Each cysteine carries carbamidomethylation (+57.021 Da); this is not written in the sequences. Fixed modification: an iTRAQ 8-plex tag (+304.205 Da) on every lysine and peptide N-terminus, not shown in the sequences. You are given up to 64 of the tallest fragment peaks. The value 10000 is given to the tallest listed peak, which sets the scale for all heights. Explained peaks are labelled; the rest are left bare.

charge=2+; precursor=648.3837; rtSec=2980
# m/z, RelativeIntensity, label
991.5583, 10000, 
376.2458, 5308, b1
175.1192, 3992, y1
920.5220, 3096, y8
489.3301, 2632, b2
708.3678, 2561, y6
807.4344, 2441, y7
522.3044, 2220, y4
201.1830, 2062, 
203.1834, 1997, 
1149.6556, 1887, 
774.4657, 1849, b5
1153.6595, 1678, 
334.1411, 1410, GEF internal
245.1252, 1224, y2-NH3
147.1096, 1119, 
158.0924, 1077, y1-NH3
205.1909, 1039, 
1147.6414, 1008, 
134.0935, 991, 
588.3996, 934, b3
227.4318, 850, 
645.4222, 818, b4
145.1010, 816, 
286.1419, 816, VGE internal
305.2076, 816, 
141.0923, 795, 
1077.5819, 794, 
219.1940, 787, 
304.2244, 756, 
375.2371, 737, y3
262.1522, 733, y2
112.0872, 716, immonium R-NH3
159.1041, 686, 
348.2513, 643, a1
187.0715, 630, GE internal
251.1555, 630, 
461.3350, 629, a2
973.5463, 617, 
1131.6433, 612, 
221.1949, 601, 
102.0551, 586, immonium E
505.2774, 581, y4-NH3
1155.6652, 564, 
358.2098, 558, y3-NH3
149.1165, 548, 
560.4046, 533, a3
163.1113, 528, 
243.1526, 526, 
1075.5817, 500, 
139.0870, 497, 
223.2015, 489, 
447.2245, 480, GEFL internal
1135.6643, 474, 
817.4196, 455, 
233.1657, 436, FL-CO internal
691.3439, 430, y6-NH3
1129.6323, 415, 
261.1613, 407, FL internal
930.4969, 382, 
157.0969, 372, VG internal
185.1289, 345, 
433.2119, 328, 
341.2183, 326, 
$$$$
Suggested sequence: ALVGEFLSR [99%]
PTMs: only the fixed ones | Calculated monoisotopic mass: 1294.7552 Da | Share of listed intensity explained: 51% | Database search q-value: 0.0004 | Measured neutral mass: 1294.753 Da | Order not fixed by the main ion series: none

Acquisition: Organism: Capra hircus. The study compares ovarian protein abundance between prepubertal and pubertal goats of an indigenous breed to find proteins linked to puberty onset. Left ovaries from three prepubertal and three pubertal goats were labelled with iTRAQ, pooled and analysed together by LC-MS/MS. Sample details: strain: Anhui white goat; material: ovary; itraq mix: prepubertal and pubertal ovaries. Proteins were cut into peptides with trypsin. For these measurements the instrument was Q Exactive HF.